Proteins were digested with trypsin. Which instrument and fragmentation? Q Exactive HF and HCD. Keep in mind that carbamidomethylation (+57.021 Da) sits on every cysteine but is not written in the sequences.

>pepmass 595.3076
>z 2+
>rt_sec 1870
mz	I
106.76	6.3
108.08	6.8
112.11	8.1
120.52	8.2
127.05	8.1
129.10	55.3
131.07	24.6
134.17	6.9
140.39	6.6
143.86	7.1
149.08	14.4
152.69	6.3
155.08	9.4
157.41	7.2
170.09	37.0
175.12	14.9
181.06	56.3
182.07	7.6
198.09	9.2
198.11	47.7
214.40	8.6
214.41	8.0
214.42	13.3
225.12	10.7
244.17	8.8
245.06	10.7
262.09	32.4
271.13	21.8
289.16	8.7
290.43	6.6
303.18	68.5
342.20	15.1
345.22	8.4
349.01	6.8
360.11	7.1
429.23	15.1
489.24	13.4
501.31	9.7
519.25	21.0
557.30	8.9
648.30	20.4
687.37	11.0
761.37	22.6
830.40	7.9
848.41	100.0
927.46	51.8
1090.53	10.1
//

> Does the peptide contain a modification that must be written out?
Yes. Modification entry: glutarylation on K2.

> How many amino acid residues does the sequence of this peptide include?
9 residues in total.

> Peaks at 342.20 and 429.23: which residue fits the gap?
Subtraction gives 87.03, which matches the residue mass of serine (S) (87.03).

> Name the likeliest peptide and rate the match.
VK(+114.03)SLETENR (0.90)

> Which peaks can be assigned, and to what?
y7+ = 848.41, y6+ = 761.37, y4+ = 519.25, y5+ = 648.30, b3+ = 429.23, b2+ = 342.20, y1+ = 175.12, y8+ = 1090.53, y2+ = 289.16, y7-H2O+ = 830.40

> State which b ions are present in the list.
b2 and b3.